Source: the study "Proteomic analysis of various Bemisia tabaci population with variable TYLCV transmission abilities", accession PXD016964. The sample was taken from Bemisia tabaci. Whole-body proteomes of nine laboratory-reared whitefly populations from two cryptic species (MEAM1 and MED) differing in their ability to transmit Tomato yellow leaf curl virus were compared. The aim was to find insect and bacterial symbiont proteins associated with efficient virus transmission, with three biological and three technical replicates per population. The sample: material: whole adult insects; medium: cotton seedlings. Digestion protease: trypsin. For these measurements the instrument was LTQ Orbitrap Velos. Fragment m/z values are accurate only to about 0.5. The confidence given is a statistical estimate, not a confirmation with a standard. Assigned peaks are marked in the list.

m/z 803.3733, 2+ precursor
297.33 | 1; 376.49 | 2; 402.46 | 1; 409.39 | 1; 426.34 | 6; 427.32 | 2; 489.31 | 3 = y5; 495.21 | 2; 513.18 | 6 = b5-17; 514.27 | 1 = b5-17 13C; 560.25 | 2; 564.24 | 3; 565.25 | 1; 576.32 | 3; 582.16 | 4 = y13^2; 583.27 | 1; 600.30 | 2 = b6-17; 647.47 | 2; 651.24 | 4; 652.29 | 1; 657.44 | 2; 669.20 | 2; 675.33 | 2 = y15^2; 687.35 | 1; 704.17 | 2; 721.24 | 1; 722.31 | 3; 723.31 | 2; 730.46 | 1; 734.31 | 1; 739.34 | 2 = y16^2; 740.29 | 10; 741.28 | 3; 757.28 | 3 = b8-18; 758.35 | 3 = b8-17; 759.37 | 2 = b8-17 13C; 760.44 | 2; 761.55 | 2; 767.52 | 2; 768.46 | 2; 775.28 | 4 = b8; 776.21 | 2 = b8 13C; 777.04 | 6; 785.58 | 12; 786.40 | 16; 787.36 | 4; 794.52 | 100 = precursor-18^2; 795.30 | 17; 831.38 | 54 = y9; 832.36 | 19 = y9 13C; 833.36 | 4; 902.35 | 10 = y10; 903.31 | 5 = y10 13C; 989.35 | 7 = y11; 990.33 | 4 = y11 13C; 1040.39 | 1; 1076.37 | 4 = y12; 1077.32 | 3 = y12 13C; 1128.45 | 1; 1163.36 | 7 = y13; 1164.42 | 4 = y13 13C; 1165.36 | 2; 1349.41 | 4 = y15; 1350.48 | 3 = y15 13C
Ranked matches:
1) QQGESSSAPSSASTGPK (very high)
Monoisotopic mass: 1604.7278 Da; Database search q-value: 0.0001; Protein's organism: Bemisia tabaci; Neutral mass: 1604.732 Da